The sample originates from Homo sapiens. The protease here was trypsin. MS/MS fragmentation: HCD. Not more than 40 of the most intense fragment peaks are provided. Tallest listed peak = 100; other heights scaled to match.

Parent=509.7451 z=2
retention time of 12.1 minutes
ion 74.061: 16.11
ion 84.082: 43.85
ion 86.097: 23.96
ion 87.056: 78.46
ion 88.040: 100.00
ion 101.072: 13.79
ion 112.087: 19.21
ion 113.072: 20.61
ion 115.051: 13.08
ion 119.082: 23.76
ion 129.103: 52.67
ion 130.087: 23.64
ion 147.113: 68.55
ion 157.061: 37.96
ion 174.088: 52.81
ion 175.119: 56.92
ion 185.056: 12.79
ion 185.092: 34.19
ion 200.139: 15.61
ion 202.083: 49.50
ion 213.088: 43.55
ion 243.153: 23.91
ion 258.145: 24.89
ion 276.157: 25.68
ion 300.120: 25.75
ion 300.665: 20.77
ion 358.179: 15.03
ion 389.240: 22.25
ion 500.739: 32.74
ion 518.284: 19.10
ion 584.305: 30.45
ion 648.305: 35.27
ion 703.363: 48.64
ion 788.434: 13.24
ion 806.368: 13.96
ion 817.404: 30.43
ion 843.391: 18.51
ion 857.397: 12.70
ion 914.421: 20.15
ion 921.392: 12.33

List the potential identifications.
1. NSNGQELEK - 99%

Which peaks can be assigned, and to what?
  84.082 imm(K-NH3)
  86.097 imm(L/I)
  87.056 a1
  101.072 imm(Q)
  129.103 y1-H2O
  130.087 y1-NH3
  147.113 y1
  174.088 a2
  185.056 b2-NH3
  202.083 b2
  258.145 y2-H2O
  276.157 y2
  389.240 y3
  500.739 parent-H2O^2+
  518.284 y4
  703.363 y6
  817.404 y7

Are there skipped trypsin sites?
None present.